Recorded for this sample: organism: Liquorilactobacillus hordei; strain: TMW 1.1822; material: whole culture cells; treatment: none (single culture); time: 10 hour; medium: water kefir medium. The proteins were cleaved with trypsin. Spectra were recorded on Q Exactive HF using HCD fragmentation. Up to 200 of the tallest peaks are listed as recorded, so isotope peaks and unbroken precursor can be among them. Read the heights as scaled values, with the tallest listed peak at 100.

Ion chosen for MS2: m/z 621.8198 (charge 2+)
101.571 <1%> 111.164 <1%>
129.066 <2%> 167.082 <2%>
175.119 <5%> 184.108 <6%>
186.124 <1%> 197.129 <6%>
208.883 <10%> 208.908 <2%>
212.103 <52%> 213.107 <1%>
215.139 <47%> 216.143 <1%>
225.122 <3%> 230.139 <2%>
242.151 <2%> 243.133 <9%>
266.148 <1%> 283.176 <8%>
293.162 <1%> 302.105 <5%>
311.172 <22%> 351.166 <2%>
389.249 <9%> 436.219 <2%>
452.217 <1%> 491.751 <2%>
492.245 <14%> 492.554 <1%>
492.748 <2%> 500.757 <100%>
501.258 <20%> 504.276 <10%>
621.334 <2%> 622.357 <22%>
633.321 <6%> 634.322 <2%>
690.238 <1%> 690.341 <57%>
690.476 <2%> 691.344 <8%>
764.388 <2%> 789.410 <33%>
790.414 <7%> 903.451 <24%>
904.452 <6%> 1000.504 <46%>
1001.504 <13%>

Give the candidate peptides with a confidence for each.
EIPNVGEDTLR
Est. probability: 0.99

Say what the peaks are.
175.119 → y1
389.249 → y3
504.276 → y4
633.321 → y5
690.341 → y6
789.410 → y7
903.451 → y8
1000.504 → y9
500.757 → y9(2+)
243.133 → b2
491.751 → y9-H2O(2+)
492.245 → y9-NH3(2+)
225.122 → b2-H2O
436.219 → b4-H2O
215.139 → a2
184.108 → int PN-CO
212.103 → int PN
311.172 → int PNV
213.107 → int PN 13C
216.143 → a2 13C
492.748 → y9-NH3(2+) 13C
501.258 → y9(2+) 13C
634.322 → y5 13C
691.344 → y6 13C
790.414 → y7 13C
904.452 → y8 13C
1001.504 → y9 13C